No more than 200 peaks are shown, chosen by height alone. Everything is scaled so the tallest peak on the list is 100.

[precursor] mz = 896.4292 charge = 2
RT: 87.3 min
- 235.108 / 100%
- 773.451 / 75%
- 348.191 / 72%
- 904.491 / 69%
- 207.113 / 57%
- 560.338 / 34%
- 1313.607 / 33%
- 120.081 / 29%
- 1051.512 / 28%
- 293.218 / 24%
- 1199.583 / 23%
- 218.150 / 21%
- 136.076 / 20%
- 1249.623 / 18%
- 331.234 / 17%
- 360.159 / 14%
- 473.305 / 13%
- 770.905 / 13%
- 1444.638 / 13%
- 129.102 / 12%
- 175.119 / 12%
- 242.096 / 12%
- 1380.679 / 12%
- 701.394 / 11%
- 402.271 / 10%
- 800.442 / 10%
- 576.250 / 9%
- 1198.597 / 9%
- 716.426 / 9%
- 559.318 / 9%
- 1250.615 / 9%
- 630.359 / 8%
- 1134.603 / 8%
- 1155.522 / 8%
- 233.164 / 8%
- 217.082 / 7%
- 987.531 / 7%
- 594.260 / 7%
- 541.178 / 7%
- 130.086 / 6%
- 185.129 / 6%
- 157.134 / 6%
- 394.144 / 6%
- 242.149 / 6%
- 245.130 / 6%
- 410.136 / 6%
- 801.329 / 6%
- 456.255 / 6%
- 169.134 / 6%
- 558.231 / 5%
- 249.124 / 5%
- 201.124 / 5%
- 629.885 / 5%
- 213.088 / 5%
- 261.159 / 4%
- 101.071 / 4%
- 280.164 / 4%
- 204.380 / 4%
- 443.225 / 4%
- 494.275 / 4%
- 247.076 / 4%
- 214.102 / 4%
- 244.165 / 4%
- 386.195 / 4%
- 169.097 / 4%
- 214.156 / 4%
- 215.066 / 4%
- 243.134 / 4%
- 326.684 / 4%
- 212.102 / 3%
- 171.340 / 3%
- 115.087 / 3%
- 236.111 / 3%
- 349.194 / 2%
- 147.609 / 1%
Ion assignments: 235.108 is b2, 773.451 is y9, 348.191 is b3, 904.491 is y10, 207.113 is a2, 560.338 is y6, 1313.607 is y13, 120.081 is imm. F, 1051.512 is y11, 218.150 is y2, 1249.623 is y13-CH4SO, 331.234 is y3, 360.159 is int LMD, 473.305 is y5, 129.102 is y1-H2O, 402.271 is y4, 576.250 is b5-H2O, 1198.597 is y12, 716.426 is y8, 1134.603 is y12-CH4SO, 233.164 is int FL-CO, 987.531 is y11-CH4SO, 594.260 is b5, 541.178 is int MDFM(ox), 130.086 is y1-NH3, 185.129 is int AI, 157.134 is int AI-CO, 394.144 is int MDF, 245.130 is int LM, 410.136 is int DFM(ox), 201.124 is y2-NH3, 261.159 is int FL, 247.076 is int MD, 236.111 is b2 isotope, 349.194 is b3 isotope
Proposed peptide: SFLMDFM(ox)MGGVSAAIAK (secure, 99%)
Mods: oxidation on M7
Error: +1.8 ppm
Intensity explained: 71%
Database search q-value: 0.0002
Source protein: ADP/ATP translocase (Ant2, O62526)
Protein positions: 17-33
Observed mass: 1790.844 Da

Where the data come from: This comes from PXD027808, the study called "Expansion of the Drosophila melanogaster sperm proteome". organism=Drosophila melanogaster. Experimental condition: strain: w1118; material: sperm from seminal vesicles; time: 7 days old; medium: cornmeal medium. Protease for the digest: trypsin. Acquisition instrument: Q Exactive.